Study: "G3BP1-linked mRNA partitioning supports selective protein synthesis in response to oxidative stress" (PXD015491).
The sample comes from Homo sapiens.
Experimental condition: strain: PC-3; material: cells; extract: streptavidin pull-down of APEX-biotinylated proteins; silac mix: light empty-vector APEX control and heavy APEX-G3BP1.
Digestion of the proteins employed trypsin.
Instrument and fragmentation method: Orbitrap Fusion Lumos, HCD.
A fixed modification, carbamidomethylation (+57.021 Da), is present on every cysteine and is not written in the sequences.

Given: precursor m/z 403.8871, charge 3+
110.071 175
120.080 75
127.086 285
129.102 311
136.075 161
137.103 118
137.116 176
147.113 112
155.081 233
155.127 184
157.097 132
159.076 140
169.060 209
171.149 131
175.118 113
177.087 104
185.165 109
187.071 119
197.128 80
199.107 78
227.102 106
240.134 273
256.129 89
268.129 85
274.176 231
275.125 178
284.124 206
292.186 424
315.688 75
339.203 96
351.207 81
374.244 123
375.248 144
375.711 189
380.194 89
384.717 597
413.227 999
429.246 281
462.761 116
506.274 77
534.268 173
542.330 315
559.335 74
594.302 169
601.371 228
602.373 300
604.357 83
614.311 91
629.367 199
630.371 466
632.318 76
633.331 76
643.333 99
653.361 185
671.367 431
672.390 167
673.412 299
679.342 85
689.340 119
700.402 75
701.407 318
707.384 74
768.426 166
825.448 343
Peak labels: 413.227 [y7²⁺]; 384.717 [y6²⁺]; 671.367 [y5]; 292.186 [y2]; 825.448 [y7]; 542.330 [y4]; 129.102 [int GV-CO]; 127.086 [int GP-CO]; 429.246 [y3]; 155.081 [int GP]; 274.176 [y2-H2O]; 169.060 [b2-H2O]; 284.124 [int GPE]; 375.711 [y6-H2O²⁺]; 653.361 [y5-H2O]; 155.127 [y1]; 275.125 [int HH]; 137.116 [y1-H2O]; 110.071 [immonium H]; 768.426 [y6]; 159.076 [a2]; 157.097 [int GV]; 187.071 [b2]; 462.761 [y8²⁺]; 227.102 [int PE]; 380.194 [int ELH]; 268.129 [b3-H2O]; 199.107 [int PE-CO]
Rank 1: EGVVGPELHHK(+8)
Certainty: 0.99
Mods: a heavy SILAC label on K11 | Formula: C47[13C]6H84N14[15N]2O16 | Monoisotopic mass: 1208.6393 Da | Explained intensity: 58% | Backbone bonds with an ion: 9 of 10 | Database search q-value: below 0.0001 | Source protein: Plectin (PLEC, Q15149) | Position in protein: 2893-2903 | Protein's organism: Homo sapiens | Residues whose order the peaks leave open: E1-G2